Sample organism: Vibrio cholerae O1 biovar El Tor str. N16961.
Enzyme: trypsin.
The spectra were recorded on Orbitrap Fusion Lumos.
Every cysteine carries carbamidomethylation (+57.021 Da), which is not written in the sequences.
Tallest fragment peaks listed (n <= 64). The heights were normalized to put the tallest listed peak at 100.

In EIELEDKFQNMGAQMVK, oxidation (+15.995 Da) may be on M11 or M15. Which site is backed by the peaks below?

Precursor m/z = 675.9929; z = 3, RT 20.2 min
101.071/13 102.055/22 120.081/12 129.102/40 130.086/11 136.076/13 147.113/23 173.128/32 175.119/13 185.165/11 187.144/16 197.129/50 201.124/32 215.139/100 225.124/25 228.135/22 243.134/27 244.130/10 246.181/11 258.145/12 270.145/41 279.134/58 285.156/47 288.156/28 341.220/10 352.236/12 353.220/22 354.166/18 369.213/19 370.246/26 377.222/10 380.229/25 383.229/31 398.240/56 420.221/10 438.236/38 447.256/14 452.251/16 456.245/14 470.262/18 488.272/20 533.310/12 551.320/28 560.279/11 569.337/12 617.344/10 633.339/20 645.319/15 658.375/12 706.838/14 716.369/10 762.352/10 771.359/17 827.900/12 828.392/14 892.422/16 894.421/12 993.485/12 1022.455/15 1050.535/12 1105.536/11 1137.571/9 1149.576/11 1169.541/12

Localized to M11: EIELEDKFQNM(+15.99)GAQMVK. The ions y3 at 377.222 and y6 at 633.339 fit M11 and not M15.

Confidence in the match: 99%
Ion assignments: 147.113 y1, 246.181 y2, 377.222 y3, 633.339 y6, 894.421 y8, 1169.541 y10, 706.838 y12++, 771.359 y13++, 827.900 y14++, 892.422 y15++, 243.134 b2, 129.102 y1-H2O, 130.086 y1-NH3, 762.352 y13-H2O++, 225.124 b2-H2O, 354.166 b3-H2O, 102.055 a1, 215.139 a2, 101.071 immonium Q, 120.081 immonium F